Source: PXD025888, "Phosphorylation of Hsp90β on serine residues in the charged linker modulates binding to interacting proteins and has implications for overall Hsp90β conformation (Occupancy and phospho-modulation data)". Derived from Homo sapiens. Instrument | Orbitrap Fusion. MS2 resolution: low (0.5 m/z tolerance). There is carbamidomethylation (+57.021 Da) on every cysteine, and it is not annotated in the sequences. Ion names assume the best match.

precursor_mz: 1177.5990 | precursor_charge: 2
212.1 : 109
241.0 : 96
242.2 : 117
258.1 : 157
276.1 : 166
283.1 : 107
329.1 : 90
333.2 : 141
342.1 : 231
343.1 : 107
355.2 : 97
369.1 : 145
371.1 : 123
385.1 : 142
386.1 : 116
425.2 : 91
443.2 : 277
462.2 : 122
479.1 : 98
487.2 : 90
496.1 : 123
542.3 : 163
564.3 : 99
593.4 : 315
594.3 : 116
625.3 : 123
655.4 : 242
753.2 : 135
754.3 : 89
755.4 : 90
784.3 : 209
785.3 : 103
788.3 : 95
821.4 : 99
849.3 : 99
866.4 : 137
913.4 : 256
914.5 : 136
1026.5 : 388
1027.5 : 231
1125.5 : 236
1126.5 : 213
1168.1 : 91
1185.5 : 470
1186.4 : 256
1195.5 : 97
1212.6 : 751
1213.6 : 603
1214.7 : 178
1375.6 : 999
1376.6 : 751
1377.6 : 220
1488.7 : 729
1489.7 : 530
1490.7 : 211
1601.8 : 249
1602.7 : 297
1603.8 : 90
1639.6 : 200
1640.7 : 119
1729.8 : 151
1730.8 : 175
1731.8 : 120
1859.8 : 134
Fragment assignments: 242.2 is y2; 329.1 is y3; 443.2 is y4; 542.3 is y5; 655.4 is y6; 784.3 is y7; 913.4 is y8; 1026.5 is y9; 1125.5 is y10; 1212.6 is y11; 1375.6 is y12; 1488.7 is y13; 1601.8 is y14; 1729.8 is y15; 496.1 is b4; 625.3 is b5; 753.2 is b6; 866.4 is b7; 425.2 is y4-H2O; 479.1 is b4-NH3; 849.3 is b7-NH3; 785.3 is y7 isotope; 914.5 is y8 isotope; 1027.5 is y9 isotope; 1126.5 is y10 isotope; 1213.6 is y11 isotope; 1376.6 is y12 isotope; 1489.7 is y13 isotope; 1602.7 is y14 isotope; 1730.8 is y15 isotope
Proposed peptide: YGFQEQLLYSVLEELVNSGR[Label:13C(6)15N(4)] (prob. 0.99)
PTMs: a heavy SILAC label on R20; Calculated monoisotopic mass: 2353.1829 Da; Mass error: +0.2 ppm; Matched intensity: 63%; Source protein: E3 UFM1-protein ligase 1 (UFL1, O94874); Residues: 210-229; Species: Homo sapiens; Observed mass: 2353.183 Da; Order taken from the database: Y1-Q4, G19-R20